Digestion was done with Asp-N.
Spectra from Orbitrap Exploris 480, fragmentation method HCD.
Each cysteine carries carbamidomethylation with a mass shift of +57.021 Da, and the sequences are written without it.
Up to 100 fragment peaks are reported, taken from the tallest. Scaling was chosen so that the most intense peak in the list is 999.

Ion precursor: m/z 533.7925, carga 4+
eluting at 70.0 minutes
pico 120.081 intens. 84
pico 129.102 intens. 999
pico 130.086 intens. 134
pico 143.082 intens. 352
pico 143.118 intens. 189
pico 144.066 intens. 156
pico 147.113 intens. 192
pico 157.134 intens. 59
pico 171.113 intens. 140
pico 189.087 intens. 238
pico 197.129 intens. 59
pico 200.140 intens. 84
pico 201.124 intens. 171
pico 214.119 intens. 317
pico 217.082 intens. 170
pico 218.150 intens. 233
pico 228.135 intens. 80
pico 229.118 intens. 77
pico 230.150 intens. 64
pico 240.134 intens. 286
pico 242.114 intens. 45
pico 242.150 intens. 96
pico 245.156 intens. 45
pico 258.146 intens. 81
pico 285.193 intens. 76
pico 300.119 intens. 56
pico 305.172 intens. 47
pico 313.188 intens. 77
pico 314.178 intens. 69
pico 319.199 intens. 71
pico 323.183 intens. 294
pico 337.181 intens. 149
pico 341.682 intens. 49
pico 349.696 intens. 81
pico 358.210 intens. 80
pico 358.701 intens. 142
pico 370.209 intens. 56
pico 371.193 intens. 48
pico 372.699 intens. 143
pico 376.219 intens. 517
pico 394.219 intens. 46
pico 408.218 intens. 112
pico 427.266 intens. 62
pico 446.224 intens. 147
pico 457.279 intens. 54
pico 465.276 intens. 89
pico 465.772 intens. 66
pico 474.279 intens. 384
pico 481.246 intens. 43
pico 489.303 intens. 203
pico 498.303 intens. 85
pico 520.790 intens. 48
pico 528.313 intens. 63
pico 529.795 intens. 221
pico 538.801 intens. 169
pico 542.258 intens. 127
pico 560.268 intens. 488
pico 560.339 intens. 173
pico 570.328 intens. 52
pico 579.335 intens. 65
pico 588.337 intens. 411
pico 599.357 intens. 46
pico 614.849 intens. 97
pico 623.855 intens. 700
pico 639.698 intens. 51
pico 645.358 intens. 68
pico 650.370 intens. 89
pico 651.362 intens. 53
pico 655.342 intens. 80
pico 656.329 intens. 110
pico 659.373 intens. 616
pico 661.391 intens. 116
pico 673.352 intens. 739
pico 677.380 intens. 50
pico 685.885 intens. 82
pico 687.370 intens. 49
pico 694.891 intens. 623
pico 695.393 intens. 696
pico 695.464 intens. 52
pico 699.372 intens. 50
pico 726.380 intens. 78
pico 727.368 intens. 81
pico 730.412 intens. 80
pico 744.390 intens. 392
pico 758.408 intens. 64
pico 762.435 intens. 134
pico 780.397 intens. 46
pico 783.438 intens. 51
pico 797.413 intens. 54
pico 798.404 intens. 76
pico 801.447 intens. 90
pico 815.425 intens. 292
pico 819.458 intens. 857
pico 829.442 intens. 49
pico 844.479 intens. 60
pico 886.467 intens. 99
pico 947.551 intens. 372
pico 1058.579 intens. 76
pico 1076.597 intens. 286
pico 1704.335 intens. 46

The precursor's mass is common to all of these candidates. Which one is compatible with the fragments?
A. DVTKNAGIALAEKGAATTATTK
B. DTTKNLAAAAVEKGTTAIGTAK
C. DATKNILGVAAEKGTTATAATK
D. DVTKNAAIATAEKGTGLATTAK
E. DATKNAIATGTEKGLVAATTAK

B fits best.

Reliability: firm
Annotated peaks: y1 +K = 147.113; y2 +A = 218.150; y3 +T = 319.199; y4 +G = 376.219; y5 +I = 489.303; y5^2 = 245.156; y6 +A = 560.339; y7 +T = 661.391; y8 +T = 762.435; y9 +G = 819.458; y10 +K = 947.551; y10^2 = 474.279; y11 +E = 1076.597; y11^2 = 538.801; y12^2 +V = 588.337; y13^2 +A = 623.855; y14^2 +A = 659.373; y15^2 +A = 694.891; y16^2 +A = 730.412; b2 +DT = 217.082; b4 +TK = 446.224; b5 +N = 560.268; b6 +L = 673.352; b6^2 = 337.181; b7 +A = 744.390; b7^2 = 372.699; b8 +A = 815.425; b8^2 = 408.218; b9 +A = 886.467; y1-H2O = 129.102; y1-NH3 = 130.086; y2-H2O = 200.140; y2-NH3 = 201.124; y4-H2O = 358.210; y9-H2O = 801.447; y10-H2O^2 = 465.276; y10-NH3^2 = 465.772; y11-H2O = 1058.579; y11-H2O^2 = 529.795; y12-H2O^2 = 579.335; y13-H2O^2 = 614.849; y14-H2O^2 = 650.370; y15-H2O^2 = 685.885; b3-H2O = 300.119; b5-H2O = 542.258; b6-H2O = 655.342; b6-NH3 = 656.329; b7-H2O = 726.380; b7-NH3 = 727.368; b8-H2O = 797.413; b8-NH3 = 798.404; a2 = 189.087; a6 = 645.358; int(AA) = 143.082; int(AV-CO) = 143.118; int(AV) = 171.113; int(AAA) = 214.119; int(NL) = 228.135; int(VE) = 229.118; int(TK) = 230.150; int(EK-H2O) = 240.134; int(AAV) = 242.150; int(EK) = 258.146; int(AAAV) = 313.188; int(NLAA) = 370.209; int(AAVE) = 371.193; int(KNLA) = 427.266; int(TKNL) = 457.279; y15^2 M+1 = 695.393